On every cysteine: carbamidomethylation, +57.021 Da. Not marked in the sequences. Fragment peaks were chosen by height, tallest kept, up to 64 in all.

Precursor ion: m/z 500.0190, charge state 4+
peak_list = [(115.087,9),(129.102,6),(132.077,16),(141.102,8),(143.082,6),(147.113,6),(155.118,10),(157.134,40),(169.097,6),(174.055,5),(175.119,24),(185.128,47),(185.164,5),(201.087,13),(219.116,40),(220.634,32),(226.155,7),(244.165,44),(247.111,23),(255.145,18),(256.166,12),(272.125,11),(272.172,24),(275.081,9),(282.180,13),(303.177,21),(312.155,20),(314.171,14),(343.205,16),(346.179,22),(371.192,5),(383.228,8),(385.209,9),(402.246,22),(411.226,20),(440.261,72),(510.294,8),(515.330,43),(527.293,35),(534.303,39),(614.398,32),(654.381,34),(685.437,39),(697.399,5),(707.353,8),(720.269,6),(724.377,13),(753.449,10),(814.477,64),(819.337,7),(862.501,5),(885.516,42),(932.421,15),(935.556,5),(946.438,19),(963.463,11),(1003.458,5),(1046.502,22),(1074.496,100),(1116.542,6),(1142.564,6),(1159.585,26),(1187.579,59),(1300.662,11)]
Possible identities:
  AALVSHDHDQLLAVSPAPR, 0.99
Mods: none
Elemental formula: C87H141N27O27
Precursor mass error: -1.1 ppm
Residues the ladder does not order: V4-D9, A13-V14
Marked peaks:
* 115.087 = a2
* 143.082 = b2
* 175.119 = y1
* 220.634 = y4++
* 255.145 = y2-NH3
* 256.166 = b3
* 272.172 = y2
* 343.205 = y3
* 440.261 = y4
* 527.293 = y5
* 697.399 = y7
* 946.438 = b9
* 1046.502 = a10
* 1074.496 = b10
* 1159.585 = a11
* 1187.579 = b11
* 1300.662 = b12

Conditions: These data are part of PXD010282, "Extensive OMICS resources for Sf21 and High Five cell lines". Organisms in this study: Spodoptera frugiperda and Trichoplusia ni. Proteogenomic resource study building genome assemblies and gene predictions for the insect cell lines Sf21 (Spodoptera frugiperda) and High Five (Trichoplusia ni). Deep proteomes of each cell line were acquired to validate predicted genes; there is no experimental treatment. The sample: strain: Sf21; material: cells; extract: tryptic peptides, high pH reversed-phase prefractionated; method: MaxQuant Andromeda peak list, HCD FTMS. Peptides were generated by digestion with trypsin. Where isotope peaks gave a fragment's charge, it was converted to its singly charged m/z.